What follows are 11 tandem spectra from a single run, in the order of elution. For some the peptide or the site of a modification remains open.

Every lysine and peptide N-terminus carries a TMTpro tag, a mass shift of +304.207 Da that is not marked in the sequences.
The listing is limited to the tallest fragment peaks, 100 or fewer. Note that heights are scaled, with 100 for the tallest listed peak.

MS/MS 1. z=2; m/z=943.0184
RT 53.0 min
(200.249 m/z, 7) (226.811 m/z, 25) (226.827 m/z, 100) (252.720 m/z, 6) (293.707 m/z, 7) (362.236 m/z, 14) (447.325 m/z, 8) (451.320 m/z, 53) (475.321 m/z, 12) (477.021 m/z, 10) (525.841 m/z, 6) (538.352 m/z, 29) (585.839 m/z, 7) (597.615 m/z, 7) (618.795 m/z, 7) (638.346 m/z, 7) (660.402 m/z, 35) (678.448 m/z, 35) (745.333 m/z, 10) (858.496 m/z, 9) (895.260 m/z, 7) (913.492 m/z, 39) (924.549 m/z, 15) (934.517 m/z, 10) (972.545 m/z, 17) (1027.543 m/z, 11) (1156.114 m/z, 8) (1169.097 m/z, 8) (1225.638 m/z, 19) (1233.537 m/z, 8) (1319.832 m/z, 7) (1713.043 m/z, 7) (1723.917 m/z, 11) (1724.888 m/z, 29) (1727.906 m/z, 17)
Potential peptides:
1. GLGQPTNPYDSK [very high, 99%]
Peak labels:
mz,ion
362.236,b1+
447.325,a2+
451.320,y1+
475.321,b2+
538.352,y2+
660.402,b4+
858.496,b6+
913.492,y5+
972.545,b7+
1027.543,y6+
1225.638,y8+

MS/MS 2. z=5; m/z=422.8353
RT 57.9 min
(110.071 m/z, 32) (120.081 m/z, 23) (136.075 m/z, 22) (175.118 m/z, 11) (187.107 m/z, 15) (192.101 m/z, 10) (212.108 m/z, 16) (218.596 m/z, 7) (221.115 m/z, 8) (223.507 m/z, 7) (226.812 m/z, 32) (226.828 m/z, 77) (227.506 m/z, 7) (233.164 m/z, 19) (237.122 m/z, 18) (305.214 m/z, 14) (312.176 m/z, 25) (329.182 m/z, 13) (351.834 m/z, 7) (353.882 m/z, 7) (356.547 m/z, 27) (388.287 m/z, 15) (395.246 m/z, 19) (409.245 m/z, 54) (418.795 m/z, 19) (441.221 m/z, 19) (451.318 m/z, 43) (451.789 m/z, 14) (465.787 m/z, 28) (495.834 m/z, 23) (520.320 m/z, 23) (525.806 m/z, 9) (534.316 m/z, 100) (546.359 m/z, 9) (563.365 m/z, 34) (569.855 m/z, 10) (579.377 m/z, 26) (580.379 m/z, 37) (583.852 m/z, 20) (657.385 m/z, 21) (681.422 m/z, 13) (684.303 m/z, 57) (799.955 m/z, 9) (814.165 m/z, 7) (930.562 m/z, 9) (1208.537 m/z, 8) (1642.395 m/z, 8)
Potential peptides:
1. IRNEIHVFIN[Deamidated]GAEHR [high, 90%]
Peak labels:
mz,ion
110.071,imm H
120.081,imm F
175.118,y1+
212.108,y3-H2O++
221.115,y3++
305.214,tag ion
312.176,y2+
356.547,b6+++
409.245,b4++
441.221,y3+
465.787,b5++
525.806,b6-NH3++
534.316,b6++
583.852,b7++
657.385,b8++
684.303,y6+
799.955,b11++
930.562,b5+

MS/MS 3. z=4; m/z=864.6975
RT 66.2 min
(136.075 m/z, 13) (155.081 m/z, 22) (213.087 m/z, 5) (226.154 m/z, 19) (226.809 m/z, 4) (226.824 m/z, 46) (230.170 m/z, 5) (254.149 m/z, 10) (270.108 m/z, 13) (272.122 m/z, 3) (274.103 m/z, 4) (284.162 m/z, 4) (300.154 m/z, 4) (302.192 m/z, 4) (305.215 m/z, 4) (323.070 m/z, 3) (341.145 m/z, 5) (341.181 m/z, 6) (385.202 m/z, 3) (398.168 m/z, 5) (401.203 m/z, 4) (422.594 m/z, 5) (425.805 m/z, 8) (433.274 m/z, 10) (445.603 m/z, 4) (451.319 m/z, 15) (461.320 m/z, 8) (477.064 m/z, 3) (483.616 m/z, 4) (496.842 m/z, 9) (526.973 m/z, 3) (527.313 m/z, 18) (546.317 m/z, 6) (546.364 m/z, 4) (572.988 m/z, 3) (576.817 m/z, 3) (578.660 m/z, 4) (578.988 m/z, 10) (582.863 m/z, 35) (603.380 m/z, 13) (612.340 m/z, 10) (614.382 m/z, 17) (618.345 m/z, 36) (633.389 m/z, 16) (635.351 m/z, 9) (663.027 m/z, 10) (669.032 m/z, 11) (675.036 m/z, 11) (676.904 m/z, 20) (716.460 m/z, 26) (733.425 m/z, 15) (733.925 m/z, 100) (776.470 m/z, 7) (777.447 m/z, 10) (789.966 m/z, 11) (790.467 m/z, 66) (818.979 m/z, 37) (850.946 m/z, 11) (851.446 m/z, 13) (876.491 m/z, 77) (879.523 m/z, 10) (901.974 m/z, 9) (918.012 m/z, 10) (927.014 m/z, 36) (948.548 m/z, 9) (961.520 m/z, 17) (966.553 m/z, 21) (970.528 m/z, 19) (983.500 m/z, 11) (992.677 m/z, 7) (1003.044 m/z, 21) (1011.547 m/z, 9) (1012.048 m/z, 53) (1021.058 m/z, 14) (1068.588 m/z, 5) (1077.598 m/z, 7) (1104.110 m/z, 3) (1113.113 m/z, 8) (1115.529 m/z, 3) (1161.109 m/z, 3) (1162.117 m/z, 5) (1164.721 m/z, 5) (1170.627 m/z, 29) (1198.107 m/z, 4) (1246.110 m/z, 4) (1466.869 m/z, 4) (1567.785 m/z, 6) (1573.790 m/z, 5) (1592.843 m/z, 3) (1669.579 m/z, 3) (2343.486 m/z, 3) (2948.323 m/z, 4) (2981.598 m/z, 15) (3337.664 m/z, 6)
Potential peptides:
1. QIGIYSPNGQQYTPQDREQ[Deamidated]VAYYK [low, 45%]
2. QIGIYSPNGQQYTPQ[Deamidated]DREQVAYYK [low, 40%]
Positional isomers that this scan does not fully resolve.
Peak labels under the best match:
mz,ion
136.075,imm Y
305.215,tag ion
433.274,b1+
451.319,y1+
546.364,b2+
603.380,b3+
614.382,y2+
716.460,b4+
777.447,y3+
851.446,y11++
879.523,b5+
901.974,y12++
948.548,b6-H2O+
966.553,b6+
983.500,y13++
1246.110,b19-H2O++

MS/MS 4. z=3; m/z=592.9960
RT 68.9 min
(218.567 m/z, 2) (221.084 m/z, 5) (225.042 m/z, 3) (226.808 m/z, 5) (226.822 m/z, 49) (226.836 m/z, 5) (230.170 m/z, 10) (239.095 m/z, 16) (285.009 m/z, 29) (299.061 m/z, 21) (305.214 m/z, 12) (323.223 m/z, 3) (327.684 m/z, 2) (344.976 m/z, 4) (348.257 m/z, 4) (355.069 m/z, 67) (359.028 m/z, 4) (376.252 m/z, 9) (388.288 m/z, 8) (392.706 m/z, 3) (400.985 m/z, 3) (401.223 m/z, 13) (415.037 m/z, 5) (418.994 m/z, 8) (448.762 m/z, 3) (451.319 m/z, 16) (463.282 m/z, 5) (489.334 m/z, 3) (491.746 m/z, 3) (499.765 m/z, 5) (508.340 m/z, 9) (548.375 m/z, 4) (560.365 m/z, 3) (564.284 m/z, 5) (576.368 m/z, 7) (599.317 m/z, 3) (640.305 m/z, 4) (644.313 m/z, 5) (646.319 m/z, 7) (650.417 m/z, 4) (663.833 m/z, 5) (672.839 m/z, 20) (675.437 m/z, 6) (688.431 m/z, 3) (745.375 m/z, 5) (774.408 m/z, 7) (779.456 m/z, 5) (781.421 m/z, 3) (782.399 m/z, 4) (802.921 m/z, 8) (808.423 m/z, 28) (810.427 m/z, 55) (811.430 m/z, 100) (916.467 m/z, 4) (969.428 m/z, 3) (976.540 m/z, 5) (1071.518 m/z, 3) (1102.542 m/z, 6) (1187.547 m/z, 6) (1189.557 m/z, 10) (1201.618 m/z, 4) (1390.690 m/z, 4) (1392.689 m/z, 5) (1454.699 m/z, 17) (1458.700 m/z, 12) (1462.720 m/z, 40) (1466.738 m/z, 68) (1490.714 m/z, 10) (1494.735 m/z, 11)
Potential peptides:
1. ASLVWDEAQK and a sodium ion in place of a proton (+21.982 Da), position not fixed by the fragments [low, 40%]
Peak labels:
mz,ion
305.214,tag ion
348.257,a1+
376.252,b1+
392.706,y4-NH3++
401.223,y4++
451.319,y1+
463.282,b2+
548.375,a3+
576.368,b3+
650.417,y3+
675.437,b4+
916.467,y5+
976.540,b6+
1102.542,y6+
1201.618,y7+

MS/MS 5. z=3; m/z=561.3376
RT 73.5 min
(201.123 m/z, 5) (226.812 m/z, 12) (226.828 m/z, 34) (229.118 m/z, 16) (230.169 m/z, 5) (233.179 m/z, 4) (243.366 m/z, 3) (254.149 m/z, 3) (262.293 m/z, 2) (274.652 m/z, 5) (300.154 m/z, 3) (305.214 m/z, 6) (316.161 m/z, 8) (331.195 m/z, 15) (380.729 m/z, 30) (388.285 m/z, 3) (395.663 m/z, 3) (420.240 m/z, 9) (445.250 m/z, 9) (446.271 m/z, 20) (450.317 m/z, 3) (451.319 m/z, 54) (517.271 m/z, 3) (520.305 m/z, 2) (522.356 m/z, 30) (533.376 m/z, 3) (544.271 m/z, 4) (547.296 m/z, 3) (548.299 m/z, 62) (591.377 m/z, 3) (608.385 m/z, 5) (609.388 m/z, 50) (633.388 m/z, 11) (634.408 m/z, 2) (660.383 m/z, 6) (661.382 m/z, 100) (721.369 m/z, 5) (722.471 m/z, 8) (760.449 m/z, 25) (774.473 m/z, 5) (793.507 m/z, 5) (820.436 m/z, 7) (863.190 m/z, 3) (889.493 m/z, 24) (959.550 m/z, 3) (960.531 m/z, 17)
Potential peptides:
1. DQIVEALSAK [very high, 99%]
Peak labels:
mz,ion
201.123,int. LS
229.118,int. VE
300.154,int. VEA
305.214,tag ion
420.240,b1+
451.319,y1+
520.305,a2+
522.356,y2+
548.299,b2+
591.377,y3-H2O+
609.388,y3+
633.388,a3+
661.382,b3+
722.471,y4+
760.449,b4+
793.507,y5+
889.493,b5+
960.531,b6+

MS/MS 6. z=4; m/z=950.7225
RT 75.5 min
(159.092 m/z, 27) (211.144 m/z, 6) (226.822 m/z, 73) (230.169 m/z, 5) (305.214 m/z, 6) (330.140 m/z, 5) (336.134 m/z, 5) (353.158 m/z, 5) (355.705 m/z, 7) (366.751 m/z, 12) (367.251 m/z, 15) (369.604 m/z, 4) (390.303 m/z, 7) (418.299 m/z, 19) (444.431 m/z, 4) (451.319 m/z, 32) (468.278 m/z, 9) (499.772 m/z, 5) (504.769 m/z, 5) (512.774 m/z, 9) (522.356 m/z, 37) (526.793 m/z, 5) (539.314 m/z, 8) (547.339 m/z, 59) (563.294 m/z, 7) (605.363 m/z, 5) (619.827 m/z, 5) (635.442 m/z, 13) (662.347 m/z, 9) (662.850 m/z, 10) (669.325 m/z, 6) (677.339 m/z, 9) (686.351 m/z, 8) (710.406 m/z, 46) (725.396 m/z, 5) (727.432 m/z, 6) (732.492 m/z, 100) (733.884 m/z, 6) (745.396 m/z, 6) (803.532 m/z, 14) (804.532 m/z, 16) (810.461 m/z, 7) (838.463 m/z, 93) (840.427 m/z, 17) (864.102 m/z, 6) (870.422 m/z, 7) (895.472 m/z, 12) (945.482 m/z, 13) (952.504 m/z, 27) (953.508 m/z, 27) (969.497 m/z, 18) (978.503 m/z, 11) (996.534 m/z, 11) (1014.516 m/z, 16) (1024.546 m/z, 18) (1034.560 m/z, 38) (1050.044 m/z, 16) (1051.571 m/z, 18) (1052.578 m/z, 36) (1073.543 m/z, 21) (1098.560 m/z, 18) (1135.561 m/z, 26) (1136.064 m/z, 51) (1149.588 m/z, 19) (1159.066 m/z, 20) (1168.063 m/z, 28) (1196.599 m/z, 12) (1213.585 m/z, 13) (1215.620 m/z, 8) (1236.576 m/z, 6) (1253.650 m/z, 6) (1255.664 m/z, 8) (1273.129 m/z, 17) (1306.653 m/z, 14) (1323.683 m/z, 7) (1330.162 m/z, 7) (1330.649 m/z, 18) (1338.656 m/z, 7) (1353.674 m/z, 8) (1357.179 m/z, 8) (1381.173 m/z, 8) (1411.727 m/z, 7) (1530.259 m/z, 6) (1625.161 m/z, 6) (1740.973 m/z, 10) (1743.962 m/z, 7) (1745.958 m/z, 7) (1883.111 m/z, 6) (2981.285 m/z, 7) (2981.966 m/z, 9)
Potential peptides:
1. LEYQWTNNIGDAHTIGTRPDN[Deamidated]GM[Oxidation]LSLGVSYR [low, 40%]
Peak labels:
mz,ion
159.092,imm W
305.214,tag ion
330.140,int. TNN
390.303,a1+
418.299,b1+
547.339,b2+
563.294,y5-H2O+
710.406,b3+
838.463,b4+
870.422,y16++
1024.546,b5+
1034.560,y10-CH4SO+
1098.560,y10+
1149.588,y11-CH4SO+
1213.585,y11+
1353.674,b8+

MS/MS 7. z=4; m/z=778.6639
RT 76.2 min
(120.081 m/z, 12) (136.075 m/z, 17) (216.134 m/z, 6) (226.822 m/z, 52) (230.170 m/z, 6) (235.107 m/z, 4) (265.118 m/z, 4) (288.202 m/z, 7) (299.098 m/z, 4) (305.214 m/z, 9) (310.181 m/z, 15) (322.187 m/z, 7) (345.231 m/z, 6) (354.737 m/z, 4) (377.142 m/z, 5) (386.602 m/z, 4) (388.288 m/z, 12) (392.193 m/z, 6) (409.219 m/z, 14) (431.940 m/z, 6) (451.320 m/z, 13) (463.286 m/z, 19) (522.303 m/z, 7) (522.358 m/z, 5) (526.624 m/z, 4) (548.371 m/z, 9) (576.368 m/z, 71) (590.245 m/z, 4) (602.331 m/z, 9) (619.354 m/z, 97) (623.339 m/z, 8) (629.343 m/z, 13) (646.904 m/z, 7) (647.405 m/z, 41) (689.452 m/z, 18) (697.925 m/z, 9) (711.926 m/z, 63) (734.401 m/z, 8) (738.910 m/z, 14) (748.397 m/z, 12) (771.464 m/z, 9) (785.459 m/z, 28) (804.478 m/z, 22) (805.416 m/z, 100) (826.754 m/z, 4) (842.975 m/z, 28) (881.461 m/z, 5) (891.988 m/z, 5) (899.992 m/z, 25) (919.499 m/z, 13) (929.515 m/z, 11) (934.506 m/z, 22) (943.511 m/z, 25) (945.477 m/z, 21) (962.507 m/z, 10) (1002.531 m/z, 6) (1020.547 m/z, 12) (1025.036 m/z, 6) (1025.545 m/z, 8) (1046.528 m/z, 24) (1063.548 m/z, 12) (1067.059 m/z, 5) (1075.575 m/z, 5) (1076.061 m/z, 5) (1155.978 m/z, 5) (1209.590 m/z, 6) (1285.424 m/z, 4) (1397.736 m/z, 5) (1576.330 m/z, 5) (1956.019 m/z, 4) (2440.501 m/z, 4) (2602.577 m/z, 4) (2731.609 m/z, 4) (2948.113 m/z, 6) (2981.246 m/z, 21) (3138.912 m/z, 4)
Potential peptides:
1. GTLIDGKEFDNSYTRGEPLSFR selected as M+1 [very high, 99%]
Peak labels:
mz,ion
120.081,imm F
136.075,imm Y
235.107,int. SF
265.118,int. YT
305.214,tag ion
310.181,y5++
322.187,y2+
377.142,int. FDN
392.193,y3-NH3+
409.219,y3+
463.286,b2+
522.303,y4+
548.371,a3+
576.368,b3+
602.331,y5-NH3+
619.354,y5+
647.405,b7++
689.452,b4+
711.926,b8++
734.401,int. DGKE
748.397,y6+
785.459,b9++
804.478,b5+
805.416,y7+
842.975,b10++
899.992,b11++
934.506,b12-H2O++
943.511,b12++
1025.036,b13++
1025.545,b13++ isotope
1067.059,b14-NH3++
1075.575,b14++

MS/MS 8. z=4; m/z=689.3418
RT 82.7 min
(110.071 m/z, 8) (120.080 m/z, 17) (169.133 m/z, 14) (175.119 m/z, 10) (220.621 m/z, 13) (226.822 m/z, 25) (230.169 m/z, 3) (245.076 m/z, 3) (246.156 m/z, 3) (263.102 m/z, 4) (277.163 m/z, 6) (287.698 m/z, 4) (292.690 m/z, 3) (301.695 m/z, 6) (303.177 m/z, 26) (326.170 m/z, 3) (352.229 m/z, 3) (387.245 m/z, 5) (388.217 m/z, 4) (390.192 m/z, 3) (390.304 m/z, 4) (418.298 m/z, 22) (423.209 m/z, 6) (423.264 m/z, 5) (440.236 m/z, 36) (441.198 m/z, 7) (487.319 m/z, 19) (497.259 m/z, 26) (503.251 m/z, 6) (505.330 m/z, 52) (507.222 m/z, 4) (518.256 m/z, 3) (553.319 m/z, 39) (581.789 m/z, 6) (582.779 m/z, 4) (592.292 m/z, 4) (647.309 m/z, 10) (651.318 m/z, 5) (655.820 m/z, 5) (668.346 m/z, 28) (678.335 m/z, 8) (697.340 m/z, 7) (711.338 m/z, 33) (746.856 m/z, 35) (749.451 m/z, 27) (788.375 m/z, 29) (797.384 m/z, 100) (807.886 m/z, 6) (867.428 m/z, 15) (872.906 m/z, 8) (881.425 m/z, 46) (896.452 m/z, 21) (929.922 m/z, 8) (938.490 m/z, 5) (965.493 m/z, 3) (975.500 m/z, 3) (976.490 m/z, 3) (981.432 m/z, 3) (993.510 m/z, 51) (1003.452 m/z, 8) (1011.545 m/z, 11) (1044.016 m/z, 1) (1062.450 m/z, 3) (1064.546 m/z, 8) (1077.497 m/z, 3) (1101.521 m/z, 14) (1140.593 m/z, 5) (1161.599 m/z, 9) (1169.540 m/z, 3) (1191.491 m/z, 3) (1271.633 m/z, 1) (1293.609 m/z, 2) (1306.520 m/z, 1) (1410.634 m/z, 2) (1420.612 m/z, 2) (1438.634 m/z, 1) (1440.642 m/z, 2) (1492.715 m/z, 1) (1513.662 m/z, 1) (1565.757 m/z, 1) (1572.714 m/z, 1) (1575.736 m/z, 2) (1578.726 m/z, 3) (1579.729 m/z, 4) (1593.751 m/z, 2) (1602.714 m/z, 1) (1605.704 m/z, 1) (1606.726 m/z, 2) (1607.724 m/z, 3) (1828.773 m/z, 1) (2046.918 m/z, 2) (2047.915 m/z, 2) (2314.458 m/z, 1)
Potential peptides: no reliable match

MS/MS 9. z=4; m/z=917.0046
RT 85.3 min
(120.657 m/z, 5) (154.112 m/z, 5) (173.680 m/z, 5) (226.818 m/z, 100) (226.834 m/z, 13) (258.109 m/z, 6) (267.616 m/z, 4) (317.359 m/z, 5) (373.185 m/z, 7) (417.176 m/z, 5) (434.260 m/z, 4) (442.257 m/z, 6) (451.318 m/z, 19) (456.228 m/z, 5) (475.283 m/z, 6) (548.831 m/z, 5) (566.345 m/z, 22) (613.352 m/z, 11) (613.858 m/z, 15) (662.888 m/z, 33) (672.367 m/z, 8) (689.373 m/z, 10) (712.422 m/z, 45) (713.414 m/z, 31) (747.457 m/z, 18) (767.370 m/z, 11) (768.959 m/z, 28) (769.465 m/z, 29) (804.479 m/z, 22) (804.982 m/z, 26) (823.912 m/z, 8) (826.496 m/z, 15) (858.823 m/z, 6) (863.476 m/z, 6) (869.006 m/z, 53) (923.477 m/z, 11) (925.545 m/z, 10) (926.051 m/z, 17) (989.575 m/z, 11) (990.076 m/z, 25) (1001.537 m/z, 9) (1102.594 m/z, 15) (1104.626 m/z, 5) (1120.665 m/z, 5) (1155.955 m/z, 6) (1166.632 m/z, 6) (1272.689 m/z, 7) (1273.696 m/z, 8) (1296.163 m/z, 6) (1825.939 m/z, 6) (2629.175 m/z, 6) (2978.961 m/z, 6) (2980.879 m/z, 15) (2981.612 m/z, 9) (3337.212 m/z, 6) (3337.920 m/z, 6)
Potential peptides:
1. SKGNTEVVIAEIQP[Oxidation]GAMVGEMALFDK selected as M+2 [low, 40%]
2. SKGNTEVVIAEIQPGAMVGEM[Oxidation]ALFDK selected as M+2 [very low, 30%]
3. SKGNTEVVIAEIQPGAM[Oxidation]VGEMALFDK selected as M+2 [very low, 25%]
Positional isomers that this scan does not fully resolve.
Peak labels under the best match:
mz,ion
417.176,int. MVGE
451.318,y1+
548.831,b5++
566.345,y2+
613.352,b6++
613.858,b6++ isotope
662.888,b7++
712.422,b8++
713.414,y3+
768.959,b9++
769.465,b9++ isotope
804.479,b10++
804.982,b10++ isotope
826.496,y4+
869.006,b11++
925.545,b12++
926.051,b12++ isotope
989.575,b13++
990.076,b13++ isotope
1166.632,b17-H2O++

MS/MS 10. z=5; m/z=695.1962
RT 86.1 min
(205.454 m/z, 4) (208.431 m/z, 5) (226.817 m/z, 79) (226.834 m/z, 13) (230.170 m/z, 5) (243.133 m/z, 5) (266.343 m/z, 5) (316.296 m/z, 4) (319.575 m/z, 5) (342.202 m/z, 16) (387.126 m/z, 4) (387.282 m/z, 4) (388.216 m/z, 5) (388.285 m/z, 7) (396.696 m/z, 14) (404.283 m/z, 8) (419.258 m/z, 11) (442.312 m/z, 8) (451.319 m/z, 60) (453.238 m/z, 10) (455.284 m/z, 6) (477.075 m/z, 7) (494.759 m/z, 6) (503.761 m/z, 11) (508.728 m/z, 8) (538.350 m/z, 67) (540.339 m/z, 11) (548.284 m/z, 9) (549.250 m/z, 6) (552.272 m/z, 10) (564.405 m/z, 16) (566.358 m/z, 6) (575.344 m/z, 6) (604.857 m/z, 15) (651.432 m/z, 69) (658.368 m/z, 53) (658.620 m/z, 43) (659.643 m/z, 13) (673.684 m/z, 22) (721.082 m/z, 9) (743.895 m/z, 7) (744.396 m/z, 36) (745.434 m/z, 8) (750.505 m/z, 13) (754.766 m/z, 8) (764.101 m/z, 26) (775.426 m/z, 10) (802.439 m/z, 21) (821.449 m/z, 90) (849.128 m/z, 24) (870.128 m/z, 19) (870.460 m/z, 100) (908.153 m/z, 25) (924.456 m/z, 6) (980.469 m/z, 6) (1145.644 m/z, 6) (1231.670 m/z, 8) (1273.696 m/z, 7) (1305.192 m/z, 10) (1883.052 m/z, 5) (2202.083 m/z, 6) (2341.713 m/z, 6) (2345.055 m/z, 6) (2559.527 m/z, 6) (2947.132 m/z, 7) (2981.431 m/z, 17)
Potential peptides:
1. AGDKVEVLIDRIENEN[Deamidated]GM[Oxidation]IVLSK [high, 90%]
Peak labels:
mz,ion
243.133,int. IE
342.202,int. EVL
451.319,y1+
455.284,int. EVLI
538.350,y2+
540.339,b5++
604.857,b6++
651.432,y3+
721.082,b14+++
750.505,y4+
764.101,b15+++
802.439,b16+++
821.449,b17+++
870.460,b18+++
908.153,b19+++
1145.644,b15++
1231.670,b17++
1305.192,b18++

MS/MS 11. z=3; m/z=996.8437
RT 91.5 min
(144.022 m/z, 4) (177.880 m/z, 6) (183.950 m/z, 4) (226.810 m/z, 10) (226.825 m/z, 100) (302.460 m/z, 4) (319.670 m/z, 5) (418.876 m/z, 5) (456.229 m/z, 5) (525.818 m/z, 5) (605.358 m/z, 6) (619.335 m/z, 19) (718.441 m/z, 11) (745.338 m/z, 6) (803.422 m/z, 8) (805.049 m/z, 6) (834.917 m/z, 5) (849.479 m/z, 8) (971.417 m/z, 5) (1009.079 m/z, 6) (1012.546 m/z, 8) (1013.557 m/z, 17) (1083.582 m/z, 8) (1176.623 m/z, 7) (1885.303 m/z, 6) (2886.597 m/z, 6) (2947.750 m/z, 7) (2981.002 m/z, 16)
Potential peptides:
1. GEGAPSPIYEGEDSVIAYMLD[Dehydrated]GK [low, 40%]
Peak labels:
mz,ion
605.358,y3+
619.335,b4+
718.441,y4+
803.422,b6+
849.479,y5+
1012.546,y6+
1013.557,b8+
1083.582,y7+
1176.623,b9+

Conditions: Protease used: trypsin. The instrument used was Orbitrap Fusion Lumos.